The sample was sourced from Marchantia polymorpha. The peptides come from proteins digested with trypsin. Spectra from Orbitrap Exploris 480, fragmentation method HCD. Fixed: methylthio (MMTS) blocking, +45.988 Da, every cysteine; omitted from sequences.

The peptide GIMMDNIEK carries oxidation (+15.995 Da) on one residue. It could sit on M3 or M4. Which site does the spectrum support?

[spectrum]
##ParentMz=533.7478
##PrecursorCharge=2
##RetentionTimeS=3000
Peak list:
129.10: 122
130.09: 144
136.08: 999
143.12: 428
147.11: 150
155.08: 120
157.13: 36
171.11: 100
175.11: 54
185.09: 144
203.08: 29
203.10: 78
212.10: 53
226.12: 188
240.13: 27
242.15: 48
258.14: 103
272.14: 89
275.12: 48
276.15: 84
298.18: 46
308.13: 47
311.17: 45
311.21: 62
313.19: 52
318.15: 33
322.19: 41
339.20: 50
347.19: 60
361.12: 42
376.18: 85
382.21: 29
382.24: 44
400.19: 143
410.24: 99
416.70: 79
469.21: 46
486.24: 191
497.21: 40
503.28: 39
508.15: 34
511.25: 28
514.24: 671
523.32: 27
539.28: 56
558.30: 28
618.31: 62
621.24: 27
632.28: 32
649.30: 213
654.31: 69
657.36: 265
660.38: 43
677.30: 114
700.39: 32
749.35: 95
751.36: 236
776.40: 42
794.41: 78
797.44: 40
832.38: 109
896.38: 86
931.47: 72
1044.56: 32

GIM[Oxidation]MDNIEK, modified at M3. What is seen for b3 at 318.15 and y6 at 749.35 fits M3 and does not fit M4.

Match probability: 99%
Identified fragments: 129.10 y1-H2O, 130.09 y1-NH3, 143.12 a2, 147.11 y1, 171.11 b2, 258.14 y2-H2O, 276.15 y2, 318.15 b3, 503.28 y4, 618.31 y5, 749.35 y6, 832.38 y7-CH4SO, 896.38 y7
Further peaks fit a co-eluting peptide: RDQNYPGAIAIHHPNVAEK (4+, m/z 533.28): 272.14 b2, 347.19 y3, 400.19 b3, 514.24 b4, 657.36 y6, 677.30 b5, 794.41 y7, 931.47 y8, 1044.56 y9